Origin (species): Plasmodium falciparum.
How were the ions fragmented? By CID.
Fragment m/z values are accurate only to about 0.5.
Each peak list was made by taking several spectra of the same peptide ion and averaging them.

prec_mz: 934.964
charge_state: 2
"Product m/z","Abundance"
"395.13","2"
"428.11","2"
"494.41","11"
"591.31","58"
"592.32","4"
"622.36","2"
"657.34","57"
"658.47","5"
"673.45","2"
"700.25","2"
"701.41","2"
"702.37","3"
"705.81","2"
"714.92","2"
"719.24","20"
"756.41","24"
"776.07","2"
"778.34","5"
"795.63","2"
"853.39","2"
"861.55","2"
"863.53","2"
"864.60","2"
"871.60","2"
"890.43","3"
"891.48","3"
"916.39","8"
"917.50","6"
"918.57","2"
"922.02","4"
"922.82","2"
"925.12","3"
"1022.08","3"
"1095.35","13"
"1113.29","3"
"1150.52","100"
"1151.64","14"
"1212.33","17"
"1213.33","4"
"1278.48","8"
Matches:
1. C[Pyro-carbamidomethyl]GINYQPPTVVPGGDLAK - 0.90
PTMs: cyclised carbamidomethylation on C1 | Calculated mass: 1867.9138 Da | Explained intensity: 82% | Cleavages seen: 5 of 17
Peak identities:
591.31 b5
592.32 b5 13C
657.34 y7
658.47 y7 13C
702.37 b6-NH3
719.24 b6
756.41 y8
778.34 y15++
1095.35 b10-H2O
1113.29 b10
1150.52 y12
1151.64 y12 13C
1212.33 b11
1213.33 b11 13C
1278.48 y13